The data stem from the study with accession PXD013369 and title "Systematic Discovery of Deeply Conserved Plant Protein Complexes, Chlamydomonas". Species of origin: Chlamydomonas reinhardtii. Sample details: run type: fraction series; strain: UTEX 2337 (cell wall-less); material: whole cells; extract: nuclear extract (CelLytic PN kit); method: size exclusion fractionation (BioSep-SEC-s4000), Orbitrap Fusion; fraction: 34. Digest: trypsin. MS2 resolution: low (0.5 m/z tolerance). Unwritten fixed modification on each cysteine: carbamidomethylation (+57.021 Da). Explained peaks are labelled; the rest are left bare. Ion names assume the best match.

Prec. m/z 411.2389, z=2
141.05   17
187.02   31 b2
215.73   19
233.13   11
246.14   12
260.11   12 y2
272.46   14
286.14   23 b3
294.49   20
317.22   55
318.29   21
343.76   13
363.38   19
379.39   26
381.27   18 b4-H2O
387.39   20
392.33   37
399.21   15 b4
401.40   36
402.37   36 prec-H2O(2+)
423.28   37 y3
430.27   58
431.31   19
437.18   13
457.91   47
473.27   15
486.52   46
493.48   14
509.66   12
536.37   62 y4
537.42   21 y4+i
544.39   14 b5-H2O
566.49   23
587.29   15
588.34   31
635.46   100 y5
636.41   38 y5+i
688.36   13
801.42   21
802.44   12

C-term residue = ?
K (lysine).

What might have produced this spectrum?
1) ADVLYLK: high, 95%

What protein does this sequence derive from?
EF-hand domain-containing protein (CHLRE_12g527450v5, A8J5D7), residues 33 to 39.